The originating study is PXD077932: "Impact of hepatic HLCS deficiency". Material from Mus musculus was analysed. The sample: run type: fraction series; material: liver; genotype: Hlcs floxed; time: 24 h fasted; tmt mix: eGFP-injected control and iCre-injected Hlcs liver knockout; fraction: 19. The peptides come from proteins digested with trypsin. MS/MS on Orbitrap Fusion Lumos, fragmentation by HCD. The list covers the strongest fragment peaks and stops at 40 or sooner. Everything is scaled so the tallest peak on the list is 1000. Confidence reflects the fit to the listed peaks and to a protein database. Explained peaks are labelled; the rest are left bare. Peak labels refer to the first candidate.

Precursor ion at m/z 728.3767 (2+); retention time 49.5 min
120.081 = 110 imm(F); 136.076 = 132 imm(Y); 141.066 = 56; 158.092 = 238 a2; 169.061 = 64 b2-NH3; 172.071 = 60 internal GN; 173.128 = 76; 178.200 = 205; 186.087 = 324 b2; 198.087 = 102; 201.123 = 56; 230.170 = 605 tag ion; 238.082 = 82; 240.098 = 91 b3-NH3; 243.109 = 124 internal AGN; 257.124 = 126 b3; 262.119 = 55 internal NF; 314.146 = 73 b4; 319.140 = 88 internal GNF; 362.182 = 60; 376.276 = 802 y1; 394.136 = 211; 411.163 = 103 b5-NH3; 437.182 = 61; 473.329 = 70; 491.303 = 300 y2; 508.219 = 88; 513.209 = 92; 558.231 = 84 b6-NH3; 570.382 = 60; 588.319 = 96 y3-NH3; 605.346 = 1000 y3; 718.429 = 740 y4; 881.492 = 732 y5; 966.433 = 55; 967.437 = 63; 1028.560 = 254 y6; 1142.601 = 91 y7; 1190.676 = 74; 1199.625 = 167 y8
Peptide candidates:
  NAAGNFYINDK(tmt) (0.99)
Formula: C62[13C]4H99N16[15N]O20
Calculated mass: 1454.7357 Da
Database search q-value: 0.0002
Protein match: Delta-1-pyrroline-5-carboxylate dehydrogenase, mitochondrial (Aldh4a1, Q8CHT0)
Organism: Mus musculus
Measured neutral mass: 1454.739 Da